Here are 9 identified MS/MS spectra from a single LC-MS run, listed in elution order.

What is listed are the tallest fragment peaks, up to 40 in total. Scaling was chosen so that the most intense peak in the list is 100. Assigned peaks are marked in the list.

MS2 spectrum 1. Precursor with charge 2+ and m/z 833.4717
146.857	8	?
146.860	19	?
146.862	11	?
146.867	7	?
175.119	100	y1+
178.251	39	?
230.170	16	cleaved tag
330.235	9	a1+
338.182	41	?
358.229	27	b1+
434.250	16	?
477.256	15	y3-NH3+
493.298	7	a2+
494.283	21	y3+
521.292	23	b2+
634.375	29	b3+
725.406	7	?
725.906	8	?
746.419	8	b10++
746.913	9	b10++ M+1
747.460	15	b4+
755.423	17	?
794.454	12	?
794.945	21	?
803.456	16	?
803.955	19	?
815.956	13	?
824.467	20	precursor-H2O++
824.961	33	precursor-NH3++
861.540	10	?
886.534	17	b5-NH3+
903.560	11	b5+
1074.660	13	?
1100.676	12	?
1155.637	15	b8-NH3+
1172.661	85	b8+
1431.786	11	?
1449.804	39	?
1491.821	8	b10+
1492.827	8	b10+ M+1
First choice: [+229.1629]-QYLLRPGDYRR - 99%
Cleavages seen: 7 of 10

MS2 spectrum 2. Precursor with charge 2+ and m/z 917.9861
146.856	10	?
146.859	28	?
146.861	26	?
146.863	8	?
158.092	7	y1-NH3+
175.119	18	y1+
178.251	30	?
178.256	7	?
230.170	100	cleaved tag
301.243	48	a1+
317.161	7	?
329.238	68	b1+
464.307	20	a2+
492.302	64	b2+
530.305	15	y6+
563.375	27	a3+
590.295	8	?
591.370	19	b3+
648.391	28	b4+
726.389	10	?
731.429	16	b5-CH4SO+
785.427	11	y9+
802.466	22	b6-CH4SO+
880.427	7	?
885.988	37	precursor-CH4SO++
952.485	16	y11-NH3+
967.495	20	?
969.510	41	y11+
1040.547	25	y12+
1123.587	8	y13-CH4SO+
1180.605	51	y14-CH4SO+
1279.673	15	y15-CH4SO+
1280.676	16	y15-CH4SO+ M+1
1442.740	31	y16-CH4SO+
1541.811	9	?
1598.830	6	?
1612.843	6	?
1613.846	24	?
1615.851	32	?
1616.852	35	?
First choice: [+229.1629]-VYVGM[+15.9949]APSGPTGGLGAR - 99%
Cleavages seen: 9 of 16

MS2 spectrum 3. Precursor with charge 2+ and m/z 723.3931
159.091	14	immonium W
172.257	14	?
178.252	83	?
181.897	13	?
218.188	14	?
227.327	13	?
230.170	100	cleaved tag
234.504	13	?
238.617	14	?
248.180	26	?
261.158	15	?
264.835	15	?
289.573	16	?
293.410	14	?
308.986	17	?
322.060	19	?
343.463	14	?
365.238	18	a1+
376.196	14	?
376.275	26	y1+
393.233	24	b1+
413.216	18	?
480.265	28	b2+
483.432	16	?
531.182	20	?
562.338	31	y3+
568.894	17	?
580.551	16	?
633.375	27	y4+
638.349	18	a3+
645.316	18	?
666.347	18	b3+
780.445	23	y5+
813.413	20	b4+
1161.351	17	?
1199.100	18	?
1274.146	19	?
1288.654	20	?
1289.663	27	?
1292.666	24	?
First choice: [+229.1629]-YSWFAGEK[+229.1629] - 99%
Cleavages seen: 6 of 7

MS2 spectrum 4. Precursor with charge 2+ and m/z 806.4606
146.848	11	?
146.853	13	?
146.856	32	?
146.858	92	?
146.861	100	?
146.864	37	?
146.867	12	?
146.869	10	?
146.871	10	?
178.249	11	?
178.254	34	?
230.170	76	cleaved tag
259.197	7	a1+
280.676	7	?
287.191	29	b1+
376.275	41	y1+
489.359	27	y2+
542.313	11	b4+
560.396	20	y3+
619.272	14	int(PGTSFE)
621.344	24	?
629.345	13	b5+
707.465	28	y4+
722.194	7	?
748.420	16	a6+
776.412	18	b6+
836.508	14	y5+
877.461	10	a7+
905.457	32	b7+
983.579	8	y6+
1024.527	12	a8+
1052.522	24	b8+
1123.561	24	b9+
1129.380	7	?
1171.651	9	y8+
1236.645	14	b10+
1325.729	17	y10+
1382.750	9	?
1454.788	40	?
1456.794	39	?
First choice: [+229.1629]-GPGTSFEFALK[+229.1629] - 99%
Cleavages seen: 9 of 10

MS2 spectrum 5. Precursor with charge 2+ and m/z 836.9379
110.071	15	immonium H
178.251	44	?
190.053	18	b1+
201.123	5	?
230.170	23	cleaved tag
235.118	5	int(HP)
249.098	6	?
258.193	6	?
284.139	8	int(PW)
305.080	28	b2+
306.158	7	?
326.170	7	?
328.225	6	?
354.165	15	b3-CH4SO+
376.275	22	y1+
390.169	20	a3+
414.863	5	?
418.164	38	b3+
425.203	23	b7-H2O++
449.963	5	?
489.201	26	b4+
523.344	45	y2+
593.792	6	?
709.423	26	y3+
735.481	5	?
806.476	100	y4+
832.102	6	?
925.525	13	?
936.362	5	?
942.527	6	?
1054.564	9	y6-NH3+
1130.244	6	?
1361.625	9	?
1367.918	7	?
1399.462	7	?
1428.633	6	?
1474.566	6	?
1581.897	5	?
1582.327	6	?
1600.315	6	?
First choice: [+42.0106]-M[+15.9949]DIAIQHPWFK[+229.1629] - 99%
Cleavages seen: 8 of 10

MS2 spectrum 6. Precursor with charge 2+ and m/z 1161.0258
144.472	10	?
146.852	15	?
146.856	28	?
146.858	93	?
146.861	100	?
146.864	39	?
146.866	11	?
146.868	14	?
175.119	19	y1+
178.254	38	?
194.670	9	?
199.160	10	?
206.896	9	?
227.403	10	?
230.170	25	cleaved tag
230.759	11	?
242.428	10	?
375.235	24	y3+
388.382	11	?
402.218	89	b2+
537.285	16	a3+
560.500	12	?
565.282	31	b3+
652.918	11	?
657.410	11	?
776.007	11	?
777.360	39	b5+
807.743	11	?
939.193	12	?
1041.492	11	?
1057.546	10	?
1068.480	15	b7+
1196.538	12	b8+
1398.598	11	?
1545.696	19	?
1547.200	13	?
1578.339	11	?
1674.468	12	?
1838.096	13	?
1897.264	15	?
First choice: [+229.1629]-GDYPDYQQWMGFNDSIR - 90%
Cleavages seen: 7 of 16

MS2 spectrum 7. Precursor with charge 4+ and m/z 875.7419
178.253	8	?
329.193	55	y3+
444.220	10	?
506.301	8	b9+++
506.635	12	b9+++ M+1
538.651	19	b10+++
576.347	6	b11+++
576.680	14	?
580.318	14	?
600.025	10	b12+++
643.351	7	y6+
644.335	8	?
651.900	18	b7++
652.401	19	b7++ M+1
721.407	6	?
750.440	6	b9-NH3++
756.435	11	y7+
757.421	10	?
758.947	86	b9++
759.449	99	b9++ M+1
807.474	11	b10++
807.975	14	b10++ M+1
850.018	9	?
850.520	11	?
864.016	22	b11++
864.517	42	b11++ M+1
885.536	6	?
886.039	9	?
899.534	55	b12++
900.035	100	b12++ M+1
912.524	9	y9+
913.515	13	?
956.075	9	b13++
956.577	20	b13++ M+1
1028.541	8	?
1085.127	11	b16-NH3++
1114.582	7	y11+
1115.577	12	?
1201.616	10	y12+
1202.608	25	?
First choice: [+229.1629]-K[+229.1629]YRIPADVDPLAITSSLSSDGVLTVNGPR - 90%
Cleavages seen: 12 of 28

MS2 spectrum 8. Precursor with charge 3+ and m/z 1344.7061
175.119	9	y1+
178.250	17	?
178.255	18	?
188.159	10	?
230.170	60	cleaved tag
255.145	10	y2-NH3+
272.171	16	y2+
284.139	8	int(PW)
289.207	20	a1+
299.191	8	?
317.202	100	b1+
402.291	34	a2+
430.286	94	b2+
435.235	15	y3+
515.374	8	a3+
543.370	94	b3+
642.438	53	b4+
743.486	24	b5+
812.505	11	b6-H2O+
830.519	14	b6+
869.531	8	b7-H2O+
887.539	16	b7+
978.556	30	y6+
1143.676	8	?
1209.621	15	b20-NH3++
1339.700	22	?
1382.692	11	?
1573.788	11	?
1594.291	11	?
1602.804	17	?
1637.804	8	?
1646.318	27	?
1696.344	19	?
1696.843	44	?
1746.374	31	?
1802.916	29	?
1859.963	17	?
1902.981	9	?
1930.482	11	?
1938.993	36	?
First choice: [+229.1629]-SIIVTSGPWVAFEQSNFRGEMFVLEK[+229.1629]GEYPR - 90%
Cleavages seen: 11 of 30

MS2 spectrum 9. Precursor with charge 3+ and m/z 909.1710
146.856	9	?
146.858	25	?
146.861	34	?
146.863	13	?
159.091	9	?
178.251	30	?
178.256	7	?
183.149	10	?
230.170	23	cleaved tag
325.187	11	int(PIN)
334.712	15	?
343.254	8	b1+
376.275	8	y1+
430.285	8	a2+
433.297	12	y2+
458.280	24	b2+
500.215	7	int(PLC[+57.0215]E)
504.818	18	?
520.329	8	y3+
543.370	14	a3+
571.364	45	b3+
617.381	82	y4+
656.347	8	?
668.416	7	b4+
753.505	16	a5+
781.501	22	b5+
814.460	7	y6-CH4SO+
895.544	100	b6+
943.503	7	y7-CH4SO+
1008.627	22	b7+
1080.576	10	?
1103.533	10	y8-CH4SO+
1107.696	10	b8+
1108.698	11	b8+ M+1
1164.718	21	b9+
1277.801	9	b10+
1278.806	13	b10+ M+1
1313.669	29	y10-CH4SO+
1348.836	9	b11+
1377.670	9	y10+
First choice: [+229.1629]-LDLPINIVGLAPLC[+57.0215]ENM[+15.9949]PSGK[+229.1629] - 99%
Cleavages seen: 15 of 20

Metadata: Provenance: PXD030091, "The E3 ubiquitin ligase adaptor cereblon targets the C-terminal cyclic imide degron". The study covers Homo sapiens and Bos taurus. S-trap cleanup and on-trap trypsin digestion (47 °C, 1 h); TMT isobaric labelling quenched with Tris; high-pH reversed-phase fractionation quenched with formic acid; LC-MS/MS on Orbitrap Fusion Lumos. Enzyme: trypsin. Instrument = Orbitrap Fusion Lumos; fragmentation = HCD.